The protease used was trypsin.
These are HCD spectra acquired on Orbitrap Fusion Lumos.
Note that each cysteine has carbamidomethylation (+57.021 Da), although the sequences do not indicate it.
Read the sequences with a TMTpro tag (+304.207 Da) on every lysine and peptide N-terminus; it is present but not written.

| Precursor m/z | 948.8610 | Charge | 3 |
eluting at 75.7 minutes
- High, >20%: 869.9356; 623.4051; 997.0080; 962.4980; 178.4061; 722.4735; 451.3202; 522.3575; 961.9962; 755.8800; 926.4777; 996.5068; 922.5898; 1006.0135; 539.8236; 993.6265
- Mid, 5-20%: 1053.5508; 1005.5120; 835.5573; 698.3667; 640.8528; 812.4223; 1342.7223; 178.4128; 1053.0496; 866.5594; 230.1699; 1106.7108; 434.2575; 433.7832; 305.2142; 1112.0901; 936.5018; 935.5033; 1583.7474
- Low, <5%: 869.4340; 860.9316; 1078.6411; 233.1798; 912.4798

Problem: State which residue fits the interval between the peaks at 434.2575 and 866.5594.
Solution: The observed gap, 432.3019, agrees with the residue mass of lysine (K) with a TMTpro tag, 432.3021.

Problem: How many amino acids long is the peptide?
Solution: It has 18 residues.

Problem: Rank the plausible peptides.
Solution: {"EKPDSDDDLDIASLVTAK": "confident"}

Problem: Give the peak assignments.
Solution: 305.2142 (cleaved tag), 433.7832 (b2^2), 434.2575 (b1), 451.3202 (y1), 522.3575 (y2), 539.8236 (b4^2), 623.4051 (y3), 640.8528 (b6^2), 698.3667 (b7^2), 722.4735 (y4), 755.8800 (b8^2), 812.4223 (b9^2), 835.5573 (y5), 860.9316 (b10-H2O^2), 866.5594 (b2), 869.9356 (b10^2), 922.5898 (y6), 926.4777 (b11^2), 961.9962 (b12^2), 962.4980 (b12^2 iso1), 993.6265 (y7), 996.5068 (b13-H2O^2), 997.0080 (b13-NH3^2), 1005.5120 (b13^2), 1006.0135 (b13^2 iso1), 1053.0496 (b14-H2O^2), 1053.5508 (b14-NH3^2), 1078.6411 (b4), 1106.7108 (y8)

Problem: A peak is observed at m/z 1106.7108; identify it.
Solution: m/z 1106.7108 represents y8, namely the last 8 residues (IASLVTAK), charge 1+.

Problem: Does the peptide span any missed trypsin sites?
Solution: No site was missed.